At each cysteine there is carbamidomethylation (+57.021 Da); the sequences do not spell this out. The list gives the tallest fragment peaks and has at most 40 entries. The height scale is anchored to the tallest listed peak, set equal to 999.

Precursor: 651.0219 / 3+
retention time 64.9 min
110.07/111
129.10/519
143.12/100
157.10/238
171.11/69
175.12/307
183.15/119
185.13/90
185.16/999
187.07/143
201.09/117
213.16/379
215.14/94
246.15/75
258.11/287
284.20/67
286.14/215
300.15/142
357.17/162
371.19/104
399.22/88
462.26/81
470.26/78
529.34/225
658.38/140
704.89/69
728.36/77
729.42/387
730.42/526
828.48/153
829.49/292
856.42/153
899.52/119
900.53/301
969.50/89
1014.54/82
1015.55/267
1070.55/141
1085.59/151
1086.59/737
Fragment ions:
mz,ion
175.12,y1
462.26,y4
728.36,y6
856.42,y8
969.50,y9
1070.55,y10
704.89,y13^2
157.10,b1
286.14,b2
399.22,b3
129.10,a1
300.15,internal-ELG
110.07,imm(H)
Rank 1: [Carbamyl]-IELGSPIKTLGAHETSVR
How sure: probable
Error: -4.9 ppm
Bonds covered: 10 of 17
Measured neutral mass: 1950.044 Da
Residues whose order the peaks leave open: G4-S5, P6-K8, G11-A12, H13-E14, T15-V17

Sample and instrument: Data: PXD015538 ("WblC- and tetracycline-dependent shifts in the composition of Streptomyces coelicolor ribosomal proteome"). The sample was obtained from Streptomyces coelicolor A3(2). YEME cultures treated with 0.25 µg/ml tetracycline for 2 h; 70S ribosomes purified by sucrose gradient, urea denatured, reduced, alkylated, trypsin digested, C18 cleaned; nanoLC C18 100 min gradient, Q Exactive HCD, label-free quantification in MaxQuant. The sample: strain: A3(2); material: 70S ribosome fraction; genotype: wblC deletion mutant; treatment: tetracycline; dose: 0.25 µg/ml; time: 2 h. Enzyme used for proteolysis: trypsin. Instrument = Q Exactive; fragmentation = HCD.